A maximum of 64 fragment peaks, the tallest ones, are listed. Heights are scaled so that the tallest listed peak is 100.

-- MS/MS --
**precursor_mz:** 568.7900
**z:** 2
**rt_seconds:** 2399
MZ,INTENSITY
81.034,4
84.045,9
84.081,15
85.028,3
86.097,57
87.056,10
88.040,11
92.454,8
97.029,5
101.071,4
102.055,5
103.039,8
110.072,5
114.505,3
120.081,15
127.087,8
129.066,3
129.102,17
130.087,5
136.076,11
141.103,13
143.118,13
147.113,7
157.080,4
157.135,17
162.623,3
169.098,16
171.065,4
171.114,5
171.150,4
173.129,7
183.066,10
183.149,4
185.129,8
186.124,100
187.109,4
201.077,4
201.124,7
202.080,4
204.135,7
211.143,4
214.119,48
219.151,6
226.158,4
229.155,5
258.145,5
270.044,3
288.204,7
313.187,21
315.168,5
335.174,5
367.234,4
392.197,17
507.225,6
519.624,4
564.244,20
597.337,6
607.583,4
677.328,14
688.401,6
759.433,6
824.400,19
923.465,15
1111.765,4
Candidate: NVVFIGDGMGK - 0.95
Modifications: none
Chemical formula: C50H81N13O15S
Precursor mass error: -3.6 ppm
Matched intensity: 63%
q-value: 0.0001
Measured neutral mass: 1135.565 Da
Residues whose order the peaks leave open: N1-V2
Assignments:
imm. K-NH3: 84.08
imm. L/I: 86.10
a1: 87.06
imm. D: 88.04
imm. F: 120.08
y1-H2O: 129.10
y1-NH3: 130.09
IG-CO internal: 143.12
y1: 147.11
IG internal: 171.11
a2: 186.12
y2-NH3: 187.11
y2: 204.14
b2: 214.12
b3: 313.19
y3: 335.17
y4: 392.20
y5: 507.23
y6: 564.24
y7: 677.33
y8: 824.40
y9: 923.47

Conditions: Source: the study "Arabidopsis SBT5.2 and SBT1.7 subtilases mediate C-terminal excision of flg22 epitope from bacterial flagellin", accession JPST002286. Sample conditions: organism: Arabidopsis thaliana; strain: Columbia; material: submerged culture medium; genotype: wild type; medium: B5 liquid medium with 1% sucrose; extract: Lys-C/trypsin digest. Proteolysis: trypsin. Data were collected with HCD fragmentation on Q Exactive.